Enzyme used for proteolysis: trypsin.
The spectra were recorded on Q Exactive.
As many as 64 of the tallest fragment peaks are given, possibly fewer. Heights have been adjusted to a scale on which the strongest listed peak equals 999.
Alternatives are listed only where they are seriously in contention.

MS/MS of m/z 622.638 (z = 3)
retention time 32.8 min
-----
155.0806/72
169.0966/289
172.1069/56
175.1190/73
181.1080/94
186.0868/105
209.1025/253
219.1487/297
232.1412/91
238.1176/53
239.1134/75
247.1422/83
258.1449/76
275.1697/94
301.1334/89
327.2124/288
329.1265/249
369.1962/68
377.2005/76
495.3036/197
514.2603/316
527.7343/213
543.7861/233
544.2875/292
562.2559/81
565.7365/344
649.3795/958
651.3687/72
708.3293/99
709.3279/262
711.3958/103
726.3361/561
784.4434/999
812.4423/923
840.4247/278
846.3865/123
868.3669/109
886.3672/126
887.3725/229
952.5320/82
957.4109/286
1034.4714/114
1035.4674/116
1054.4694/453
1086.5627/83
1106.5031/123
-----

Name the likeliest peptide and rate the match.
GIRPAPGYPAC[+57.0215]PDHTEK
Confidence: very high, 99%

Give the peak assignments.
internal PG at 155.0806, internal PA at 169.0966, internal HT at 239.1134, y2-H2O at 258.1449, b3 at 327.2124, internal PAC[+57.0215] at 329.1265, y3 at 377.2005, b5 at 495.3036, y4 at 514.2603, y9(2+) at 527.7343, b7 at 649.3795, y6-H2O at 708.3293, y6-NH3 at 709.3279, y6 at 726.3361, a8 at 784.4434, b8 at 812.4423, y7-H2O at 868.3669, y7 at 886.3672, y8 at 957.4109, y9 at 1054.4694

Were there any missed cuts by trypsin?
None present.

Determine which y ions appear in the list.
y3, y4, y6, y7, y8 and y9.

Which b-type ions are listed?
b3, b5, b7 and b8.

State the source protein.
Methionine synthase (metH, A0A0K2GCU2, Nitrospira moscoviensis), residues 1136 to 1152 (other genes whose proteins hold it: 1).